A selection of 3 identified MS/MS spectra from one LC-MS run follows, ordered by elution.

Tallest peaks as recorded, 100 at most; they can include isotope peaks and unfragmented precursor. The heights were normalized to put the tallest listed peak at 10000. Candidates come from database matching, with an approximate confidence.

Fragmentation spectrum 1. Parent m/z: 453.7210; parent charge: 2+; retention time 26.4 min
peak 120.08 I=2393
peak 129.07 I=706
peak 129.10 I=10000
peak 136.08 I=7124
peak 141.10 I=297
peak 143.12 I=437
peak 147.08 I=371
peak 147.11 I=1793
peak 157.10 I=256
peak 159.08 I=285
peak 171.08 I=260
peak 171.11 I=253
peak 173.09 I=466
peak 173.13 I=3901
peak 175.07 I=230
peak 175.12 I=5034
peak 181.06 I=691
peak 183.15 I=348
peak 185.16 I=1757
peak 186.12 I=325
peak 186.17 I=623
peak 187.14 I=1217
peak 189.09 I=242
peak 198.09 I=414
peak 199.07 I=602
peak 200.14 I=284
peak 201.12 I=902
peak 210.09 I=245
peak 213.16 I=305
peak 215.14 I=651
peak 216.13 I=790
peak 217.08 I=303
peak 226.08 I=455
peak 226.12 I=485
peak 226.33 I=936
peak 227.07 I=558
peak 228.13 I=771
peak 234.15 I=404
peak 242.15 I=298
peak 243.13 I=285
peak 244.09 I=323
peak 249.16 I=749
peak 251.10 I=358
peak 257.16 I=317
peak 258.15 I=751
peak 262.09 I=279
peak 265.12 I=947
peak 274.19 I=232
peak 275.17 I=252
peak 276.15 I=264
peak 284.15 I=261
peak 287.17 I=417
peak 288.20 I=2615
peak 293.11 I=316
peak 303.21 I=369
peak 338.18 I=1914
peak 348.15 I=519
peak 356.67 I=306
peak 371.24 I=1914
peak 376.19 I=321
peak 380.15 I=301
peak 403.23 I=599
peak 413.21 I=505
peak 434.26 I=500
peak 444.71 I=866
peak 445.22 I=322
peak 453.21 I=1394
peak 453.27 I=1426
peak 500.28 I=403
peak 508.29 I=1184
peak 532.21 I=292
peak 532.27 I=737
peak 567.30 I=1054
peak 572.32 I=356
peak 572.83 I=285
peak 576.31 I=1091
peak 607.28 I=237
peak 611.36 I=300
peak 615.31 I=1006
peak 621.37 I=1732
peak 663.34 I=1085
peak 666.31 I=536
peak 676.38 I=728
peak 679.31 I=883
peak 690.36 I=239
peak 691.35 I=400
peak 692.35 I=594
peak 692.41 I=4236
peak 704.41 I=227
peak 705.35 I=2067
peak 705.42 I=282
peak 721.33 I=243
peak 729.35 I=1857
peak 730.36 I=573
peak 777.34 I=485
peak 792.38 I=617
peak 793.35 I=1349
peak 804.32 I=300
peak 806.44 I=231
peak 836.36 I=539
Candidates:
1. INM[Oxidation]EDLR: 90%
Assigned peaks: 175.12 y1; 288.20 y2; 403.23 y3; 532.27 y4; 679.31 y5; 793.35 y6; 228.13 b2; 615.31 y5-CH4SO; 729.35 y6-CH4SO; 200.14 a2; 444.71 prec-H2O^2+; 445.22 prec-H2O^2+ iso1; 730.36 y6-CH4SO iso1

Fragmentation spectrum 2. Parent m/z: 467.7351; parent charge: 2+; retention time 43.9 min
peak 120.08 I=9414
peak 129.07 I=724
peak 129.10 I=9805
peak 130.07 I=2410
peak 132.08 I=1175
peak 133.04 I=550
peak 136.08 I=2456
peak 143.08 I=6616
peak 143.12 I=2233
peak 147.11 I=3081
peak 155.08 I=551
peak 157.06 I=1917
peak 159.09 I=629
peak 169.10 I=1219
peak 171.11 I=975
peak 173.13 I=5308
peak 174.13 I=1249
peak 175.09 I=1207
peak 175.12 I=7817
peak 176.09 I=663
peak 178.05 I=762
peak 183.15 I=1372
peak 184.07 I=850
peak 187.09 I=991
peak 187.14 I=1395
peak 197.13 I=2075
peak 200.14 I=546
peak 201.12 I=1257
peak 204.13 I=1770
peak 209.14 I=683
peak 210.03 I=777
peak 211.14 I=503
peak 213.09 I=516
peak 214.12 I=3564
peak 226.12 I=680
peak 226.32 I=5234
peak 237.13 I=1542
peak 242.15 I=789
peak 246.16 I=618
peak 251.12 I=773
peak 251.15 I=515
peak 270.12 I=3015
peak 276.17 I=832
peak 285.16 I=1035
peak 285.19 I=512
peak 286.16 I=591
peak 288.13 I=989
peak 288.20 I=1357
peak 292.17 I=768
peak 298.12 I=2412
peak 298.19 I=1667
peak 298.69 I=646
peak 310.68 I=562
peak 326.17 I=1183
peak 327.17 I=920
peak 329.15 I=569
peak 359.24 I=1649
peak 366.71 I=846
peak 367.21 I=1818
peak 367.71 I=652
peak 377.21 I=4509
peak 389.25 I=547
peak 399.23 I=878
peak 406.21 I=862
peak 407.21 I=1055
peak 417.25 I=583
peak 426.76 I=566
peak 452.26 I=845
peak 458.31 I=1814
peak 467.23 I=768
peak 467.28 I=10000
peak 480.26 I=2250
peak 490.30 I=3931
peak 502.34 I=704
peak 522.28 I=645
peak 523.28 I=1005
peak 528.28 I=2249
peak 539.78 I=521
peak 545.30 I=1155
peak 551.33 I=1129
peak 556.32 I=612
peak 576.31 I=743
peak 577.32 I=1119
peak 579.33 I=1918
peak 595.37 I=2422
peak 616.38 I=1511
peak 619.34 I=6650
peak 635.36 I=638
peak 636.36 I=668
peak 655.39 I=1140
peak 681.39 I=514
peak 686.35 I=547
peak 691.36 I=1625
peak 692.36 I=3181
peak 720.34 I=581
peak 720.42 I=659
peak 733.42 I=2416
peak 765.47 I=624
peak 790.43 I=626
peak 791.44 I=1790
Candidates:
1. EWEITTR: 99%
Assigned peaks: 175.12 y1; 276.17 y2; 377.21 y3; 490.30 y4; 619.34 y5; 298.12 b2-H2O; 288.13 a2; 159.09 imm(W)

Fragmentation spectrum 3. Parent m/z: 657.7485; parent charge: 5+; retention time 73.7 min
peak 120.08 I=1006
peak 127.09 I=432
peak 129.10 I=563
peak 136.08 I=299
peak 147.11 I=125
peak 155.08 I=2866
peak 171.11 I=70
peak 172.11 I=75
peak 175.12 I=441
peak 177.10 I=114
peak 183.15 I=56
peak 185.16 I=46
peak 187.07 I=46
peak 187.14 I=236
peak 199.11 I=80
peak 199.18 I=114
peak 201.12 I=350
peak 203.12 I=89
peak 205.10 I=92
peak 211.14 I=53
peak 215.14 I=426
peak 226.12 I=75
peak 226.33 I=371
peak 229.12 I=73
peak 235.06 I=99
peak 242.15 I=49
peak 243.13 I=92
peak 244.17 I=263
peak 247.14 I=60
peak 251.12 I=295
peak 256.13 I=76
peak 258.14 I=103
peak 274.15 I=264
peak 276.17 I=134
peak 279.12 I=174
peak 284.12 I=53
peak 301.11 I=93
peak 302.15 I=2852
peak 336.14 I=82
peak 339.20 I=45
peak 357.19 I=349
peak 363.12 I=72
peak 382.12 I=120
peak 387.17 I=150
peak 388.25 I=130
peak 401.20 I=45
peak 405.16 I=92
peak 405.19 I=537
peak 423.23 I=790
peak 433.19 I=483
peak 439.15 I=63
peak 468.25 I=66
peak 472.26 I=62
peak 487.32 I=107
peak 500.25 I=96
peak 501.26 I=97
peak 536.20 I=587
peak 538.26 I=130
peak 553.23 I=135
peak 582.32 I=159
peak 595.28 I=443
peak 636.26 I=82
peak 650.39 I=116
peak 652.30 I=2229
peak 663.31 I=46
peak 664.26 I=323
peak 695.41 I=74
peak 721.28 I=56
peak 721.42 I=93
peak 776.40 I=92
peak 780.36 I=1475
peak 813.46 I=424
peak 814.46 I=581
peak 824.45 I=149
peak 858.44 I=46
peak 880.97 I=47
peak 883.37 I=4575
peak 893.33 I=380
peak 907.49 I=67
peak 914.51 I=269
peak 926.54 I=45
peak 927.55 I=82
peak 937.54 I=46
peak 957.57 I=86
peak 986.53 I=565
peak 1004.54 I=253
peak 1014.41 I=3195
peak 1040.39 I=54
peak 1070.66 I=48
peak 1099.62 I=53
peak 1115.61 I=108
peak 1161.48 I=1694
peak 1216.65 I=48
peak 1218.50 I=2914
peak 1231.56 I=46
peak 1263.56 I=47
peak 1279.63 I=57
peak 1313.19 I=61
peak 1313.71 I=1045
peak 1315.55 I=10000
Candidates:
1. DIKPQLELIEDEEKLKETEPGEAYVIQK: 90%
Assigned peaks: 147.11 y1; 388.25 y3; 487.32 y4; 244.17 y4^2+; 650.39 y5; 721.42 y6; 907.49 y8; 1004.54 y9; 229.12 b2; 582.32 b5; 695.41 b6; 824.45 b7; 937.54 b8; 129.10 y1-H2O; 258.14 y2-NH3; 986.53 y9-H2O; 339.20 b3-H2O; 201.12 a2; 136.08 imm(Y)

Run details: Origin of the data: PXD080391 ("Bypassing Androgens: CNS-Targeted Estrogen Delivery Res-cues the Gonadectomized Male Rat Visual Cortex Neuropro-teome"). The specimen is from Rattus norvegicus. Experimental condition: strain: Brown Norway; material: visual cortex; treatment: orchiectomy. Protease used: trypsin. Mass spectrometer used: Orbitrap Exploris 480.